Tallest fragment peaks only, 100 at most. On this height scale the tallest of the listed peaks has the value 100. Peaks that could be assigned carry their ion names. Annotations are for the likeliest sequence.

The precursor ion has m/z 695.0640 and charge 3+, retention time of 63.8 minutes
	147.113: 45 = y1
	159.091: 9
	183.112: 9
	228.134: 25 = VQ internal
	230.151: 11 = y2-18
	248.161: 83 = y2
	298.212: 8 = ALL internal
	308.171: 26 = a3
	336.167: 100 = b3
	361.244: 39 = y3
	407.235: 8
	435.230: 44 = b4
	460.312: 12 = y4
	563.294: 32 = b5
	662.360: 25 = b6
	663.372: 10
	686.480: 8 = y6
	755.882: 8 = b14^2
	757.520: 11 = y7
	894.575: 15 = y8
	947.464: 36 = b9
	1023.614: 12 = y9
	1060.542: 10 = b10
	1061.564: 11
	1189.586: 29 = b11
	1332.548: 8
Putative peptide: [+27.9949]-VAHVQVGNNLEHALLVLTK (0.90)
PTMs: formylation on the N-terminus
Precursor mass error: +5.6 ppm
Bond coverage: 14 of 18
Source protein: Cyclic di-AMP receptor B (darB, O31698)
Organism: Bacillus subtilis
Observed mass: 2082.170 Da
Order not fixed by the main ion series: V1-H3, G7-N9

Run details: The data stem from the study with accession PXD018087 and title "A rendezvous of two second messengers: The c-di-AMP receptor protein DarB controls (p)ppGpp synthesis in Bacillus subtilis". Source organism: Bacillus subtilis subsp. subtilis str. 168. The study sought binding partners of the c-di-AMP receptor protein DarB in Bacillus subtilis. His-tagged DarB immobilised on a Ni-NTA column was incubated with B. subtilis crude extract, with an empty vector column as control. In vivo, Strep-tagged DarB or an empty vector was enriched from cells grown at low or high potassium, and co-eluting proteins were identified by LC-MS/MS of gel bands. Recorded for this sample: strain: 168; material: affinity pull-down eluate; extract: SDS-PAGE gel band, in-gel trypsin digest. The peptides result from digestion with trypsin. Fragment ions were generated by HCD.